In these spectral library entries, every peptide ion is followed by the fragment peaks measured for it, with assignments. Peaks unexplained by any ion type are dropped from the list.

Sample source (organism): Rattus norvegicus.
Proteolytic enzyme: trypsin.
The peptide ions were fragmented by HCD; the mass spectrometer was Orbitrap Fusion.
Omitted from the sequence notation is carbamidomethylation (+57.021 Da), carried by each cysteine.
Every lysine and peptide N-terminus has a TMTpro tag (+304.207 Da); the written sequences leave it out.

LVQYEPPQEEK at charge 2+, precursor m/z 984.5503
226.119|3.4 int(PQ),
227.103|1.8 int(EP),
228.134|2.2 int(VQ),
305.214|30.0 intact tag,
323.171|5.2 int(PPQ),
355.161|3.5 int(PQE),
390.304|29.1 a(1),
418.299|79.3 b(1),
451.320|27.6 y(1),
452.214|9.7 int(EPPQ),
467.762|2.6 y(5)++,
484.204|2.0 int(PQEE),
489.372|6.5 a(2),
516.288|11.3 y(6)++,
517.367|48.7 b(2),
562.353|1.7 y(2)-H2O,
580.363|17.9 y(2),
581.257|10.0 int(PPQEE),
617.431|6.2 a(3),
645.426|43.6 b(3),
691.394|2.5 y(3)-H2O,
709.405|11.7 y(3),
780.494|13.6 a(4),
808.489|24.7 b(4),
820.438|4.7 y(4)-NH3,
837.464|6.9 y(4),
909.536|11.2 a(5),
920.505|1.9 b(5)-NH3,
934.517|26.1 y(5),
937.531|42.8 b(5),
1013.559|5.8 y(6)-H2O,
1031.569|100.0 y(6),
1034.584|3.3 b(6),
1142.601|6.6 y(7)-H2O,
1160.613|5.0 y(7),
1323.678|2.1 y(8),
1451.734|1.9 y(9),
1550.801|2.2 y(10)
Reliability: firm, 99%

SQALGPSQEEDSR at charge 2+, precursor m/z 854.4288
158.092|5.0 y(1)-NH3,
175.119|10.9 y(1),
244.140|1.6 y(2)-H2O,
245.124|5.9 y(2)-NH3,
262.151|100.0 y(2),
305.214|7.3 intact tag,
313.151|2.2 int(PSQ),
359.168|1.5 y(3)-H2O,
360.151|2.8 y(3)-NH3,
364.251|4.3 a(1),
370.172|1.5 int(GPSQ),
377.178|7.6 y(3),
392.247|16.3 b(1),
442.193|1.8 int(PSQE),
492.310|4.9 a(2),
502.295|3.4 b(2)-H2O,
506.221|8.1 y(4),
520.305|16.4 b(2),
563.347|7.8 a(3),
591.342|29.5 b(3),
635.263|2.8 y(5),
676.431|4.9 a(4),
686.263|2.1 int(PSQEED),
704.426|22.8 b(4),
761.448|15.2 b(5),
763.321|2.2 y(6),
845.422|6.2 p-H2O++,
850.354|2.0 y(7),
945.532|2.5 b(7),
947.407|10.1 y(8),
987.402|4.1 y(9)-NH3,
1004.428|19.3 y(9),
1073.590|1.4 b(8),
1117.512|10.4 y(10),
1188.549|7.9 y(11),
1202.635|1.7 b(9),
1299.583|2.5 y(12)-NH3,
1316.608|3.8 y(12),
1446.703|4.5 b(11)
Reliability: firm, 99%